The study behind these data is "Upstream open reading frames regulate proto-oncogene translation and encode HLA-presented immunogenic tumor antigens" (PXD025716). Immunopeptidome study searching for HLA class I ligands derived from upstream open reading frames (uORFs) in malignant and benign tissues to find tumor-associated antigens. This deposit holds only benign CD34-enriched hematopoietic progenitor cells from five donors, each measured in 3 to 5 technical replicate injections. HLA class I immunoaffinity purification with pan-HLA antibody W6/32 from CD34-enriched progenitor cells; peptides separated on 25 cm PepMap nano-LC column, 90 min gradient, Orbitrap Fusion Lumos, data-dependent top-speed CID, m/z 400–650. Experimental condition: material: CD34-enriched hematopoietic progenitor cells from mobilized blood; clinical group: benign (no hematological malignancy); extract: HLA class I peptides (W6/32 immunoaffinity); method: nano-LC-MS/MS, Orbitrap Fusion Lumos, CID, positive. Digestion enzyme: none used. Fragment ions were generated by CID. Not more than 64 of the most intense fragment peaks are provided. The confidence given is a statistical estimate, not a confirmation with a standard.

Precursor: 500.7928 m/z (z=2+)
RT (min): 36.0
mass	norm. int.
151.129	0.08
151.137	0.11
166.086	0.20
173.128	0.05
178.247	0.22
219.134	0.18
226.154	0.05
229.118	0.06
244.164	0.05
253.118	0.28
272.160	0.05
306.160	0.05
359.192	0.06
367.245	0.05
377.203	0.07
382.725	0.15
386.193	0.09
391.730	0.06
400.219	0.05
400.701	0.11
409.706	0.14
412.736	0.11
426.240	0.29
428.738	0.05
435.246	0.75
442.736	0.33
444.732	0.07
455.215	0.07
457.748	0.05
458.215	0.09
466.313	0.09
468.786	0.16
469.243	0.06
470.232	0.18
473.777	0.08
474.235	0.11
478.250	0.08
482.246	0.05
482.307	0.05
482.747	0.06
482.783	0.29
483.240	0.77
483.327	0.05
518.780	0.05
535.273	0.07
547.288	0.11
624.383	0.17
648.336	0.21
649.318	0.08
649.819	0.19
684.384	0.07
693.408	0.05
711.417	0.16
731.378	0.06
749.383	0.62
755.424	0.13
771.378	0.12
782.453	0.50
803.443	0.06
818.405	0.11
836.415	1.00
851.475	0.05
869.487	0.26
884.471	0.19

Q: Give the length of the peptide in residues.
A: The peptide has 10 residues.

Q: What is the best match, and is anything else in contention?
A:
#1 RPIVSASASL, 99%

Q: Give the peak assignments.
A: y2 (219.134), y3-H2O (272.160), y4-H2O (359.192), b3 (367.245), y4 (377.203), b8-H2O++ (382.725), b8++ (391.730), b9-H2O++ (426.240), b9++ (435.246), b4 (466.313), y6 (535.273), b6 (624.383), b7-H2O (693.408), b7 (711.417), b8 (782.453), b9-H2O (851.475), b9 (869.487)

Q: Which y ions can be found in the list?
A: y2, y4 and y6.

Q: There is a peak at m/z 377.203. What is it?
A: The signal at m/z 377.203 is annotated y4: the last 4 residues (SASL), charge 1+.